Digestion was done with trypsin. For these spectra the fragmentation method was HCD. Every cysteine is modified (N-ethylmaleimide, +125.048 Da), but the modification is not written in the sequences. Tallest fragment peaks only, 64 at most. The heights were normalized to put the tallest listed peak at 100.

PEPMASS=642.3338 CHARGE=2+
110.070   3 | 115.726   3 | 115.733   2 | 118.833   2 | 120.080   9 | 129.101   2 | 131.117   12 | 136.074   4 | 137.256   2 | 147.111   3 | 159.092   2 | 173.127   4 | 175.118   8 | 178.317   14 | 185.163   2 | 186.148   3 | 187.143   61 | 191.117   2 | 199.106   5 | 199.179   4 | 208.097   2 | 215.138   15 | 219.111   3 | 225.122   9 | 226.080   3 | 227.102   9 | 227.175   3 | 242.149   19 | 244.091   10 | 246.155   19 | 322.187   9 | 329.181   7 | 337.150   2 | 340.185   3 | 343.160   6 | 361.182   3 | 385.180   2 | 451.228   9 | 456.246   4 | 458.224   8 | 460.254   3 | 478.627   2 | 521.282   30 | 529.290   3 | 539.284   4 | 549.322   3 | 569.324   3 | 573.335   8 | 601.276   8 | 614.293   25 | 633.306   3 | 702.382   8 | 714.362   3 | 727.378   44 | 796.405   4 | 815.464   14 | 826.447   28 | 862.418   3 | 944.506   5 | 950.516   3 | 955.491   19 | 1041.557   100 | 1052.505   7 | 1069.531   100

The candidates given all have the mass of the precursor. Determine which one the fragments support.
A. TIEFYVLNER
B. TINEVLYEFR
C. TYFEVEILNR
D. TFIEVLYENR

TINEVLYEFR, listed as B. Ion types: b and y; matched: 3 for A, 11 for B, 1 for C and 1 for D.

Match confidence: high
Annotated peaks: y1 = 175.118 | y2 = 322.187 | y3 = 451.228 | y4 = 614.293 | y5 = 727.378 | y6 = 826.447 | y7 = 955.491 | y8 = 1069.531 | b2 = 215.138 | b3 = 329.181 | b4 = 458.224 | y8-NH3 = 1052.505 | b5-H2O = 539.284 | a2 = 187.143 | int NE-H2O = 226.080 | int NE = 244.091 | int NEV = 343.160 | int INEV = 456.246 | immonium F = 120.080 | immonium Y = 136.074